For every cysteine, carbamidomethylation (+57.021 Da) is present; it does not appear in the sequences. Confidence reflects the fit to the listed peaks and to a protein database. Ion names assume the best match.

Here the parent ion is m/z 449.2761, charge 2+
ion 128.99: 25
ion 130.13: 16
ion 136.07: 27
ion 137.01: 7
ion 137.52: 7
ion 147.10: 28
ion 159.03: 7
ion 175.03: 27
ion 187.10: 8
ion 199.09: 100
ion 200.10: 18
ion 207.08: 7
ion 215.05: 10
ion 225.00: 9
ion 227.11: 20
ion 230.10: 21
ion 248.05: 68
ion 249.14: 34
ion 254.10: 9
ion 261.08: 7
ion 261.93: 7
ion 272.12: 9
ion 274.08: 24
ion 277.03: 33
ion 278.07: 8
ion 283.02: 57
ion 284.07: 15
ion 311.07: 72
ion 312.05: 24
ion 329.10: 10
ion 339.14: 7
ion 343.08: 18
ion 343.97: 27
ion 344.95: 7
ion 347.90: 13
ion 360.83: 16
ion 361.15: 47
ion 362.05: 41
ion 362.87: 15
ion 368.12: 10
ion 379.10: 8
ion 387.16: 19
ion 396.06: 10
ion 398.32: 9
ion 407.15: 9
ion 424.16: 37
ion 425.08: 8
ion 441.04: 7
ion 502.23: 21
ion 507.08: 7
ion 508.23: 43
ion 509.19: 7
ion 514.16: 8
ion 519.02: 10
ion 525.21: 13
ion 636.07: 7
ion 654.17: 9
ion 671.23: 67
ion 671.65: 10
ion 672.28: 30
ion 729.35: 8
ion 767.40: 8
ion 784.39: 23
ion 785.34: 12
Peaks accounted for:
147.10	y1
248.05	y2
361.15	y3
508.23	y4
671.23	y5
784.39	y6
227.11	b2
128.99	y1-H2O
230.10	y2-H2O
767.40	y6-NH3
199.09	a2
136.07	immonium Y
509.19	y4 isotope
785.34	y6 isotope
Candidates: {"IIYFLTK": 0.99}
Modifications: none | Bond coverage: 6 of 6 | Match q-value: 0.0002 | Protein: Nephrocystin 3-like N-terminal domain-containing protein (Tery_3205, Q10ZJ9) | Location: 512-518 | Taxon: Trichodesmium erythraeum | Stretches of unproven order: none

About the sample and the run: This one is from Trichodesmium erythraeum IMS101. The sample: strain: IMS101. The digesting enzyme was trypsin. MS used: Orbitrap Fusion. Expect fragment mass errors of up to 0.5 m/z.